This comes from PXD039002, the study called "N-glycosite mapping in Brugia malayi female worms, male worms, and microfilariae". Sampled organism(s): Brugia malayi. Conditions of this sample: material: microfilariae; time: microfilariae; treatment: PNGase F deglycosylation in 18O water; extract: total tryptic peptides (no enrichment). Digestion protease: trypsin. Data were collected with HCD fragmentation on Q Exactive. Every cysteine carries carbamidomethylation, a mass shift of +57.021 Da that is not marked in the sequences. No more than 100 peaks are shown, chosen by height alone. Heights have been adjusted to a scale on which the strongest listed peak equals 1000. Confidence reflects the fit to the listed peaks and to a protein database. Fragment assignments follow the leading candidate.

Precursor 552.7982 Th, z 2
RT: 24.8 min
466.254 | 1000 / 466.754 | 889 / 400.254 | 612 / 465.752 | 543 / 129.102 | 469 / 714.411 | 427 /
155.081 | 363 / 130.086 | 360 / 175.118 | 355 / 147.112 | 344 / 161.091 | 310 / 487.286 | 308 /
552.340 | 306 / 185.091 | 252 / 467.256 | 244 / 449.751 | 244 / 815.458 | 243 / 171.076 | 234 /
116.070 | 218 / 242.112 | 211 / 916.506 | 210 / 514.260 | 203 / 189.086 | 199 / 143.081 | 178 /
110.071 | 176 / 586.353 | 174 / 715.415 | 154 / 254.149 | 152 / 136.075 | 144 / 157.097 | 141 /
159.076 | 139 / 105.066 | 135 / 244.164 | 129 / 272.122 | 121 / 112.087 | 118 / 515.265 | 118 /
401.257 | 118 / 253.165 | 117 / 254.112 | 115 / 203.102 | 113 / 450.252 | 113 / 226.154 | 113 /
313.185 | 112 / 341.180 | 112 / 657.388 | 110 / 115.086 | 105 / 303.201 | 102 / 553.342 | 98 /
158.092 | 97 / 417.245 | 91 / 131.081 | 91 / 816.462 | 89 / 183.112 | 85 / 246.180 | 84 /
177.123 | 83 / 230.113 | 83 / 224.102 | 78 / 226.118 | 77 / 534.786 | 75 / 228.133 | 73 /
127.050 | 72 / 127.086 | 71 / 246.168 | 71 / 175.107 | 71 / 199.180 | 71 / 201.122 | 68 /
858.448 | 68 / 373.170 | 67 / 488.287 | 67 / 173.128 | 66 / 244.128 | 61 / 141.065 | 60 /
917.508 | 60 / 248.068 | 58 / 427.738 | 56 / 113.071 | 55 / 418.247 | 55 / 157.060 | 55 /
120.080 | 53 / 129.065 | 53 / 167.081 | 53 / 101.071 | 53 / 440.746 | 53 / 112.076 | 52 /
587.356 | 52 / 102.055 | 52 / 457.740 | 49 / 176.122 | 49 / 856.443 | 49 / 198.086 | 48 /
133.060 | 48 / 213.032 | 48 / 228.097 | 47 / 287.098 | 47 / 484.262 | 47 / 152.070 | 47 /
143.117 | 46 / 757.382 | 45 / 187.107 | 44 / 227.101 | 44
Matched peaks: 400.254 -> y_4, 129.102 -> y_1-18, 714.411 -> y_8, 130.086 -> y_1-17, 147.112 -> y_1, 161.091 -> a_2, 487.286 -> y_5, 449.751 -> y_10-18^2, 815.458 -> y_9, 171.076 -> b_2-18, 242.112 -> internal SPG, 916.506 -> y_10, 189.086 -> b_2, 586.353 -> y_6, 715.415 -> y_8 iso1, 254.149 -> internal PGV, 272.122 -> b_3-18, 401.257 -> y_4 iso1, 450.252 -> y_10-18^2 iso1, 341.180 -> internal VSPG, 657.388 -> y_7, 303.201 -> y_3, 816.462 -> y_9 iso1, 246.180 -> y_2, 230.113 -> internal TGA, 224.102 -> internal SPG-18, 228.133 -> internal GAV, 373.170 -> b_4-18, 488.287 -> y_5 iso1, 917.508 -> y_10 iso1, 587.356 -> y_6 iso1
Putative peptide: TSTTGAVSPGVK (confidence 99%)
Mods: none; Formula: C46H81N13O18; Explained intensity: 40%; Bond coverage: 10 of 11